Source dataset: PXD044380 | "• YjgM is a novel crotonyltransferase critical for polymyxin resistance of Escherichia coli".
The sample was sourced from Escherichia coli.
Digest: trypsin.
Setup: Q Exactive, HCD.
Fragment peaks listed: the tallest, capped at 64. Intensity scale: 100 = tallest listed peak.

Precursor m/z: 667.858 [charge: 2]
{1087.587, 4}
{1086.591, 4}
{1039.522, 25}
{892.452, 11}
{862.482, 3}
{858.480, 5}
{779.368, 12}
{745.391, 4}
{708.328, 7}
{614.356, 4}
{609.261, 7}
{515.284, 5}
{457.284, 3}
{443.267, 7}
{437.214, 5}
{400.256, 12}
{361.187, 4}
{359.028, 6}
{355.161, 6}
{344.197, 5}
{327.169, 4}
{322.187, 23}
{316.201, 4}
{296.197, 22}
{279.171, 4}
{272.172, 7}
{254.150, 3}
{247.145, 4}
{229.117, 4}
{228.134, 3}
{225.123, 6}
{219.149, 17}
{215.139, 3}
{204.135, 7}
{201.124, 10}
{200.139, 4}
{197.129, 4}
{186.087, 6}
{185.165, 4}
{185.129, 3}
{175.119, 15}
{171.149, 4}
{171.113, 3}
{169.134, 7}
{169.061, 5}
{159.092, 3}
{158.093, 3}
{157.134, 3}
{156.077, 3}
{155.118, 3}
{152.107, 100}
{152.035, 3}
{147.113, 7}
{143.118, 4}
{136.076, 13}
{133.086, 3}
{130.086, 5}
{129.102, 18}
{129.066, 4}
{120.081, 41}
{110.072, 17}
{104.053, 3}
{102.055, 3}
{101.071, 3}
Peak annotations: 175.119 (y1 +R) | 322.187 (y2 +F) | 437.214 (y3 +D) | 609.261 (y5 +GD) | 708.328 (y6 +V) | 779.368 (y7 +A) | 892.452 (y8 +L) | 1039.522 (y9 +F) | 296.197 (b2 +VK(cr)) | 443.267 (b3 +F) | 158.093 (y1-NH3) | 279.171 (b2-NH3) | 228.134 (internal AVG) | 457.284 (internal K(cr)FL) | 120.081 (F immonium)
Match: VK(cr)FLAVGDDFR
Confidence in the match: 99%
Modified residues: crotonylation on K2 | Calculated mass: 1333.7030 Da | Matched intensity: 34% | Protein match: Bifunctional riboflavin kinase/FMN adenylyltransferase (ribF, P0AG42) | Location: 118-128 | Protein's organism: Escherichia coli | Precursor neutral mass: 1333.701 Da | Stretches of unproven order: V1-K2, G7-D8